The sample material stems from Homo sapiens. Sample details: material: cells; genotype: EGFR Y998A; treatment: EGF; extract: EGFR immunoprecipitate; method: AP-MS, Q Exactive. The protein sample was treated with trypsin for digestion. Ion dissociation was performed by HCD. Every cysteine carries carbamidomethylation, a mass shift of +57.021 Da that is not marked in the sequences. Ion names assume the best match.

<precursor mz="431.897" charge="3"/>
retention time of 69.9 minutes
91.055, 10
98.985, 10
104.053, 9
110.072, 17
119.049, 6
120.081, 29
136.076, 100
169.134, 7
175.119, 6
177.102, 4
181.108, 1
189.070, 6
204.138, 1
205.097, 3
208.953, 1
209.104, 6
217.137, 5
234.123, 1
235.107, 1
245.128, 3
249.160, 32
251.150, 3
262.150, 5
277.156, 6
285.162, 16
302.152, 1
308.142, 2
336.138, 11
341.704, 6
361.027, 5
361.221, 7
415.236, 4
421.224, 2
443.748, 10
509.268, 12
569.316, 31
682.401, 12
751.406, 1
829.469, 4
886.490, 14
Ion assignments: imm M (104.05), imm H (110.07), imm F (120.08), imm Y (136.08), y1 (175.12), int(GF-CO) (177.10), int(HA-CO) (181.11), int(MG) (189.07), int(GF) (205.10), int(HA) (209.10), y2-NH3 (245.13), a2 (249.16), int(LH) (251.15), y2 (262.15), b2 (277.16), y5 2+ (285.16), int(LMG) (302.15), int(MGF) (336.14), y6 2+ (341.70), y3 (361.22), y7 2+ (415.24), y8 2+ (443.75), y9 2+ (509.27), y5 (569.32), y6 (682.40), y7 (829.47), y8 (886.49)
Possible peptides:
1. YLMGFLHAVSR - 99%
Observed mass: 1292.669 Da
Order not shown by the fragments: Y1-L2, H7-A8